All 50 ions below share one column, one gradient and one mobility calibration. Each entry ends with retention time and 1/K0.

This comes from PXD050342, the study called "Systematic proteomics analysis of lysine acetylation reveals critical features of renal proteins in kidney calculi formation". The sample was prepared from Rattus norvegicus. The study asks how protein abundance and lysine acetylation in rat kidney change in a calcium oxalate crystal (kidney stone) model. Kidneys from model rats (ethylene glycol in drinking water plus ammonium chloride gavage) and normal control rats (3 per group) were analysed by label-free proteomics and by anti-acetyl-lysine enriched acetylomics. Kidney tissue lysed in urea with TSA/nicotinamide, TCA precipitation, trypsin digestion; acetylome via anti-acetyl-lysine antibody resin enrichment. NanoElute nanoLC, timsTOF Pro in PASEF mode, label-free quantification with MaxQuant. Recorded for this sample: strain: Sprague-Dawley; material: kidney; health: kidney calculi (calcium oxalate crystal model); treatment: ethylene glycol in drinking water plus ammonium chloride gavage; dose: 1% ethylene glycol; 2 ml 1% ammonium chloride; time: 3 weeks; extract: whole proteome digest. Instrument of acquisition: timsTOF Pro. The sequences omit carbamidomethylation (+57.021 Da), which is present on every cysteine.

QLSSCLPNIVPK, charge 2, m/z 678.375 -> 1/K0 0.977, RT 54.5 min
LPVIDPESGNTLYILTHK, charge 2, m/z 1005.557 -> 1/K0 1.220, RT 74.3 min
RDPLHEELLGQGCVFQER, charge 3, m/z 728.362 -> 1/K0 0.923, RT 49.5 min
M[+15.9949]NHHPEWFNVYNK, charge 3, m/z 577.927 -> 1/K0 0.869, RT 31.8 min
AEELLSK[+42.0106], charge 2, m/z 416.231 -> 1/K0 0.799, RT 14.9 min
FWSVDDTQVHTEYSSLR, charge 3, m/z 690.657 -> 1/K0 0.891, RT 52.4 min
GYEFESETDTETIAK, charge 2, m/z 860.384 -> 1/K0 1.095, RT 37.5 min
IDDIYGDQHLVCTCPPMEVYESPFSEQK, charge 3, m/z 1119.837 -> 1/K0 1.084, RT 71.7 min
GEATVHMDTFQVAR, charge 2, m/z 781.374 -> 1/K0 1.058, RT 34.6 min
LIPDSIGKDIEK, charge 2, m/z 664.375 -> 1/K0 1.038, RT 36.6 min
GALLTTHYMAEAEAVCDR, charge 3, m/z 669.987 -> 1/K0 0.960, RT 49.5 min
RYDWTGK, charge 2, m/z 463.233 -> 1/K0 0.839, RT 12.4 min
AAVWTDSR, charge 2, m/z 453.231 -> 1/K0 0.813, RT 18.0 min
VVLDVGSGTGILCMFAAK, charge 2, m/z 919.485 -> 1/K0 1.259, RT 80.5 min
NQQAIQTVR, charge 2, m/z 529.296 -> 1/K0 0.895, RT 10.8 min
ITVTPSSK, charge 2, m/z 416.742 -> 1/K0 0.782, RT 11.1 min
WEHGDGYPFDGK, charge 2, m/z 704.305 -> 1/K0 0.992, RT 29.1 min
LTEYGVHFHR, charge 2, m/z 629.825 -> 1/K0 0.981, RT 20.0 min
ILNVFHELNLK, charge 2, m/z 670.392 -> 1/K0 0.998, RT 64.7 min
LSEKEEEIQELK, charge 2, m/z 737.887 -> 1/K0 1.045, RT 21.8 min
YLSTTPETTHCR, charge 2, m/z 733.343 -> 1/K0 1.041, RT 10.9 min
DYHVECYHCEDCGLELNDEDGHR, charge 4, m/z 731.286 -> 1/K0 0.956, RT 31.1 min
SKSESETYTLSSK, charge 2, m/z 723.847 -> 1/K0 0.991, RT 14.0 min
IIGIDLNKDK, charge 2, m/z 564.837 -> 1/K0 0.949, RT 32.0 min
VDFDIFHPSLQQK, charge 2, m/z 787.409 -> 1/K0 1.094, RT 63.8 min
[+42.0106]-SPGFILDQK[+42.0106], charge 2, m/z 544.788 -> 1/K0 0.888, RT 78.8 min
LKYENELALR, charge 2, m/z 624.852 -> 1/K0 0.971, RT 32.1 min
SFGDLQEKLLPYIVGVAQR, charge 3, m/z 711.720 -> 1/K0 1.001, RT 82.3 min
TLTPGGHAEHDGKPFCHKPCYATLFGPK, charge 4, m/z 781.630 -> 1/K0 1.021, RT 31.0 min
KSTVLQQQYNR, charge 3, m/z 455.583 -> 1/K0 0.782, RT 10.2 min
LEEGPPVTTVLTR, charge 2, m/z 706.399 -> 1/K0 0.988, RT 50.2 min
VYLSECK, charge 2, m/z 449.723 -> 1/K0 0.811, RT 13.6 min
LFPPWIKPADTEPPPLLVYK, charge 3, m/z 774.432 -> 1/K0 0.915, RT 79.5 min
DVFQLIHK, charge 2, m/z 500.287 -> 1/K0 0.844, RT 50.0 min
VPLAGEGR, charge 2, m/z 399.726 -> 1/K0 0.772, RT 12.3 min
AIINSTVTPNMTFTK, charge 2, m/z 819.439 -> 1/K0 1.117, RT 55.6 min
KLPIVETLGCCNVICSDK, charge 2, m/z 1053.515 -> 1/K0 1.235, RT 57.1 min
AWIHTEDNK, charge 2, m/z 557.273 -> 1/K0 0.910, RT 13.0 min
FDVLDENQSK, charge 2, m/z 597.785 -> 1/K0 0.913, RT 31.6 min
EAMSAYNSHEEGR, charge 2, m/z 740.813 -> 1/K0 1.011, RT 8.7 min
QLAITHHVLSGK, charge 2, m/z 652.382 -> 1/K0 1.004, RT 18.4 min
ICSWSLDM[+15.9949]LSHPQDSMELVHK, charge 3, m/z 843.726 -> 1/K0 1.060, RT 61.8 min
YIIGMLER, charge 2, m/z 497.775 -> 1/K0 0.859, RT 54.1 min
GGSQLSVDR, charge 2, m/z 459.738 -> 1/K0 0.817, RT 11.0 min
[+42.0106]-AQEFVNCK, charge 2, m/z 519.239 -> 1/K0 0.865, RT 33.9 min
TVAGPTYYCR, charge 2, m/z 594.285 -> 1/K0 0.915, RT 20.2 min
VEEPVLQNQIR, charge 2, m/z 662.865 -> 1/K0 0.975, RT 33.7 min
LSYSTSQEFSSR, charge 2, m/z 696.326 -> 1/K0 0.990, RT 26.1 min
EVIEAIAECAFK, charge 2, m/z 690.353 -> 1/K0 0.990, RT 65.8 min
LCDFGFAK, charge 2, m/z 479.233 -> 1/K0 0.859, RT 40.0 min